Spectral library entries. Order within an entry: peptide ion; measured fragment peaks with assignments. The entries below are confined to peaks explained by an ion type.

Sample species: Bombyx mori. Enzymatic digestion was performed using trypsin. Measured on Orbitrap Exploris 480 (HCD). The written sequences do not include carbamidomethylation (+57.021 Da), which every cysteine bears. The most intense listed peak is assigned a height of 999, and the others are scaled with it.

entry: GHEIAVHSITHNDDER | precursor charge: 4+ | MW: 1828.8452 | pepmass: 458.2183
167.0934 <500> = a2, 175.1195 <644> = y1, 195.0883 <866> = b2, 304.1624 <999> = y2, 324.1305 <317> = b3, 393.1620 <172> = y6^2+,
408.5193 <188> = y10^3+, 416.2108 <126> = b8^2+, 419.1898 <193> = y3, 437.2142 <170> = b4, 443.6860 <170> = y7^2+, 508.2525 <369> = b5,
534.2148 <235> = y4, 535.2272 <135> = y9-NH3^2+, 543.7448 <212> = y9^2+, 607.3224 <239> = b6, 612.2728 <158> = y10^2+, 648.2589 <520> = y5,
785.3141 <174> = y6, 886.3663 <247> = y7, 1086.4828 <145> = y9
ID confidence: almost certain, 99%

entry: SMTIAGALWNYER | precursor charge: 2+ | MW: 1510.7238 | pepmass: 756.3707
159.0927 <89> = immonium W, 175.1196 <264> = y1, 185.1294 <37> = int. IA, 187.1447 <373> = int. TI-CO, 191.0854 <356> = a2, 197.1291 <59> = int. TI-H2O,
215.0850 <37> = int. MT-H2O, 215.1396 <150> = int. TI, 219.0805 <357> = b2, 233.0955 <39> = int. MT, 242.1510 <39> = int. IAG, 292.1317 <36> = a3,
302.1179 <554> = b3-H2O, 304.1639 <45> = y2, 313.1877 <46> = int. IAGA, 320.1285 <387> = b3, 405.2180 <37> = a4, 415.2019 <146> = b4-H2O,
433.2151 <36> = b4, 467.2246 <52> = y3, 486.2420 <37> = b5-H2O, 564.2431 <42> = y4-NH3, 581.2677 <140> = y4, 614.3011 <39> = b7-H2O,
767.3469 <332> = y5, 880.4346 <261> = y6, 951.4717 <166> = y7, 991.4739 <38> = y8-NH3, 1008.4930 <909> = y8, 1079.5311 <999> = y9,
1192.6140 <200> = y10, 1293.6639 <165> = y11
ID confidence: almost certain, 99%

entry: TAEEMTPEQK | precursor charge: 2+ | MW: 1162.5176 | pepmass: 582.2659
129.1026 <232> = y1-H2O, 130.0867 <91> = y1-NH3, 145.0975 <999> = a2, 147.1131 <164> = y1, 155.0818 <40> = b2-H2O, 173.0925 <738> = b2,
201.0875 <130> = int. AE, 205.1010 <44> = int. MT-CO, 227.1025 <80> = int. PE, 231.0983 <178> = int. EE-CO, 233.0954 <64> = int. MT, 241.0818 <52> = int. EE-H2O,
257.1611 <68> = y2-H2O, 258.1460 <121> = y2-NH3, 259.0927 <111> = int. EE, 275.1721 <174> = y2, 284.1266 <36> = b3-H2O, 302.1353 <136> = b3,
330.1310 <36> = int. AEE, 355.1623 <155> = int. PEQ, 386.2083 <45> = y3-H2O, 404.2164 <41> = y3, 431.1737 <52> = b4, 483.2590 <47> = y4-H2O,
484.2429 <59> = y4-NH3, 501.2684 <840> = y4, 584.3093 <35> = y5-H2O, 602.3152 <272> = y5, 715.3479 <68> = y6-H2O, 733.3571 <227> = y6,
844.3904 <77> = y7-H2O, 862.4024 <261> = y7, 973.4321 <88> = y8-H2O, 991.4408 <321> = y8, 1062.4891 <47> = y9
ID confidence: almost certain, 99%